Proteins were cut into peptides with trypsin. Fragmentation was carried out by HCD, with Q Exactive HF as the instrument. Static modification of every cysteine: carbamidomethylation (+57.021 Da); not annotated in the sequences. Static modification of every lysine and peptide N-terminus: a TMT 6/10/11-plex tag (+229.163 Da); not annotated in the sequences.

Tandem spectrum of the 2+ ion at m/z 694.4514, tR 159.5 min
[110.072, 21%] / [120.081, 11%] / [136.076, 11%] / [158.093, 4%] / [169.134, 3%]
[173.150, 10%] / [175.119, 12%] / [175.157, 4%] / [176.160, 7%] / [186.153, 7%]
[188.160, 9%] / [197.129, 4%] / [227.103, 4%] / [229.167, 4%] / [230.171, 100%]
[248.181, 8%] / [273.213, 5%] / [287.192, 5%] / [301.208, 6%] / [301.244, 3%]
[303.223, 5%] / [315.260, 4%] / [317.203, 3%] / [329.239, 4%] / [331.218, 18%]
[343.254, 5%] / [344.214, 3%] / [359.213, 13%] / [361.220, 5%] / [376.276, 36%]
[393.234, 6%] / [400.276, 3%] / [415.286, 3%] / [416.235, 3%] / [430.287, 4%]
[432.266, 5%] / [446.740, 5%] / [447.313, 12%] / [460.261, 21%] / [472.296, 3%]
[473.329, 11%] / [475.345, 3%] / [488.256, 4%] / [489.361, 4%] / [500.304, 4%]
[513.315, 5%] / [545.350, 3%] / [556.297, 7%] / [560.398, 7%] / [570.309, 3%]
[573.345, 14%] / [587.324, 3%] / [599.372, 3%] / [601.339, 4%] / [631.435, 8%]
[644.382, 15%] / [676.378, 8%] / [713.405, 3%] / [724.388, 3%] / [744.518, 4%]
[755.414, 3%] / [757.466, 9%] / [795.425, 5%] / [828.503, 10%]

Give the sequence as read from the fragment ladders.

For precursor m/z 694.4514 and charge 2+: neutral mass 1386.888 Da.

y series, C-terminal end first, starting from the mass of water plus a proton (19.018):
y1 376.276: +357.258 = K(+229.16)
y2 447.313: +71.037 = A
y3 560.398: +113.085 = L/I
y4 631.435: +71.037 = A
y5 744.518: +113.083 = L/I
What is left from the last y ion to MH+: 643.38 = residues not identified by this step

b ions in order from the N-terminus, measured from a proton (1.007):
b1 331.218: +330.211 = T with the terminal +229.16
b2 460.261: +129.043 = E
b3 573.345: +113.084 = L/I
b4 644.382: +71.037 = A
b5 757.466: +113.084 = L/I
b6 828.503: +71.037 = A
What remains between the final b ion and the whole peptide (MH+, less water)? 541.38 = residues not identified by this step

The assignment is TELALAIAK, and calculation gives its mass as 1386.885 Da. These steps cannot tell L from I.

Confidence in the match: near certain
Interpreted peaks:
y1: 376.276
y2: 447.313
y3: 560.398
y4: 631.435
y5: 744.518
b1: 331.218
b2: 460.261
b3: 573.345
b4: 644.382
b5: 757.466
b6: 828.503
y2-NH3: 430.287
a1: 303.223
a2: 432.266
a3: 545.350
tag ion: 230.171